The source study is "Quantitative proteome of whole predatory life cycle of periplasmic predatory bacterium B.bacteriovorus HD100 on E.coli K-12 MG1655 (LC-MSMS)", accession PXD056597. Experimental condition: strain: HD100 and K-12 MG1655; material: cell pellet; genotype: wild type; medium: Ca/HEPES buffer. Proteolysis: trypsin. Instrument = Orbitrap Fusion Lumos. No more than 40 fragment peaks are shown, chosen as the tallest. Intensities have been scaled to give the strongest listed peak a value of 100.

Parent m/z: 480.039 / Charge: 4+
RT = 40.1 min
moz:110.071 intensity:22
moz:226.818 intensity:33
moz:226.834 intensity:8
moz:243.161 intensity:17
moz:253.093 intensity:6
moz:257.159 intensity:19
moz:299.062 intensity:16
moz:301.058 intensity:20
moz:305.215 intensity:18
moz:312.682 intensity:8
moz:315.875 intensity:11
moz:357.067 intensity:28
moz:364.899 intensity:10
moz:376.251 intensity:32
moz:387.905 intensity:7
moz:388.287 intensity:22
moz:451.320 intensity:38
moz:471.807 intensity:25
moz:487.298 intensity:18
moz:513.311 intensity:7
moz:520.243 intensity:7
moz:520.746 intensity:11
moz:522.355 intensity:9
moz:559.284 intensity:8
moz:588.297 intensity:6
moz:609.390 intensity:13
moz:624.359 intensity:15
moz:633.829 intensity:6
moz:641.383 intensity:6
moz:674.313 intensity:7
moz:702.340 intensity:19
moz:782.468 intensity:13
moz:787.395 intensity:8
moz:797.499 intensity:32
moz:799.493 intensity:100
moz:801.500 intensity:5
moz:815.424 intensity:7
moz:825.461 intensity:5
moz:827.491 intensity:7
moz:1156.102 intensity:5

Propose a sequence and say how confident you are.
[+304.2071]-AHK[+304.2071]FSESAK[+304.2071], probability 99%

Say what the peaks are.
451.32  y(1)
376.25  b(1)
110.07  immonium H
257.16  b(2)^2+
305.22  tag ion
609.39  y(3)
315.88  b(3)^3+
364.90  b(4)^3+
522.36  y(2)
513.31  b(2)
825.46  y(5)

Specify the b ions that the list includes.
b1, b2, b3 and b4.

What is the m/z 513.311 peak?
The peak at m/z 513.311 comes from b(2), that is, the first 2 residues (AH), charge 1+.

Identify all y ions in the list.
y1, y2, y3 and y5.

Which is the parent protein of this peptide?
Large ribosomal subunit protein uL15 (rplO, Q6MJ31), residues 123 to 131.